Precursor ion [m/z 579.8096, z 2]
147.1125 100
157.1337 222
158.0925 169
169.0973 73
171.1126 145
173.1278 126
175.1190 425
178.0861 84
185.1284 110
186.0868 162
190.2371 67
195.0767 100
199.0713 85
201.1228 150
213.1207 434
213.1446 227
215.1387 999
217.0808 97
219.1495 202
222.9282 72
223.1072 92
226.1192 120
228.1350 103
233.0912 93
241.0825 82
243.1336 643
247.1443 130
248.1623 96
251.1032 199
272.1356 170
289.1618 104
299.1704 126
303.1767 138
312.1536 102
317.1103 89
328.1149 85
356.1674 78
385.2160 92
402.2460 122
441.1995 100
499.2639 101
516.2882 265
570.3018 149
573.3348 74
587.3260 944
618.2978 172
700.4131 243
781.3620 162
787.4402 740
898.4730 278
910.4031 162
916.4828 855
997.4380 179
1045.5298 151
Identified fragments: y1+ = 175.12; y2+ = 289.16; y3+ = 402.25; y4+ = 516.29; y5+ = 587.33; y6+ = 700.41; y7+ = 787.44; y8+ = 916.48; y9+ = 1045.53; b2+ = 243.13; y1-NH3+ = 158.09; y2-NH3+ = 272.14; y3-NH3+ = 385.22; y4-NH3+ = 499.26; y5-NH3+ = 570.30; y8-H2O+ = 898.47; b4-H2O+ = 441.20; a2+ = 215.14; int IA-CO = 157.13; int SI-CO = 173.13; int IA = 185.13; int AN = 186.09; int ES-H2O = 199.07; int SI = 201.12; int ES = 217.08; int NL = 228.14; int IAN = 299.17
Putative IDs: {"LEESIANLNR": "confident"}
Monoisotopic mass: 1157.6041 Da
Error: +0.5 ppm
Intensity explained: 68%
Bond coverage: 9 of 9
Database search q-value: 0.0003
Source protein: Glucocorticoid receptor (NR3C1, P04150)
Position in protein: 122-131
Protein's organism: Homo sapiens
Specificity: one end was not made by the enzyme

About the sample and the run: Sample origin: Homo sapiens. Recorded for this sample: material: cells; extract: streptavidin pull-down of biotinylated proteins. Enzymatic digestion was performed using trypsin. Which instrument? Q Exactive HF. Where isotope peaks gave a fragment's charge, it was converted to its singly charged m/z.